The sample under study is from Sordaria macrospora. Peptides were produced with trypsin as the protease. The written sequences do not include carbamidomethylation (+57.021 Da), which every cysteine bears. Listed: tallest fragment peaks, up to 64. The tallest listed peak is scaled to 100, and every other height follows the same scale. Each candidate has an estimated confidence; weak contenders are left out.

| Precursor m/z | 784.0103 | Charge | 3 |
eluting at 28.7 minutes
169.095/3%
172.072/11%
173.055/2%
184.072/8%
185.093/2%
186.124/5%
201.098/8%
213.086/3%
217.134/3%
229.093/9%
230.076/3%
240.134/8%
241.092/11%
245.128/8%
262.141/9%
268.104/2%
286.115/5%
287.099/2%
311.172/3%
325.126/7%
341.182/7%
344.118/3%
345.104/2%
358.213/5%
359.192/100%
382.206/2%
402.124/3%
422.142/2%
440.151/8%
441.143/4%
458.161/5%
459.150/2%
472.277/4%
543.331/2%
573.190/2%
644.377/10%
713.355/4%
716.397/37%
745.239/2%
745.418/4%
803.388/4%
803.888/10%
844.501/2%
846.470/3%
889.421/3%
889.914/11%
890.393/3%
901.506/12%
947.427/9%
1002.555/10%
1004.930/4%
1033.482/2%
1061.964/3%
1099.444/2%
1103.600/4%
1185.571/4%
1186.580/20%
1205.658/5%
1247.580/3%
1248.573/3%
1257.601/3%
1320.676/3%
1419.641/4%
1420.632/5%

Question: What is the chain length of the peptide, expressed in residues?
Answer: The peptide is 25 residues long.

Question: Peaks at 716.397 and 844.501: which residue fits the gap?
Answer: Observed difference: 128.104. Matching residue: lysine (K). Residue mass: 128.095.

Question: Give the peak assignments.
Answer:
ion	m/z
b3	172.072
internal-GD	173.055
internal-PD-CO	185.093
internal-GK	186.124
a4	201.098
internal-PD	213.086
internal-PF-CO	217.134
b4	229.093
internal-ND	230.076
internal-PF	245.128
y2	262.141
b5-H2O	268.104
b5	286.115
internal-DGN	287.099
b6-H2O	325.126
y3-H2O	341.182
internal-GDGN	344.118
internal-NDD	345.104
internal-PFI	358.213
y3	359.192
internal-DGND	402.124
b7-H2O	440.151
b7	458.161
y4	472.277
b8	573.190
y6	716.397
b10	745.239
y15++	803.388
y7	844.501
y17++	889.421
y8	901.506
y9	1002.555
y10	1103.600

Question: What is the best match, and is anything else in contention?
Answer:
  GGGGGGDDGDGNDDTTTGKPFIPDK | firm

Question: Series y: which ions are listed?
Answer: y2, y3, y4, y6, y7, y8, y9, y10, y15 and y17.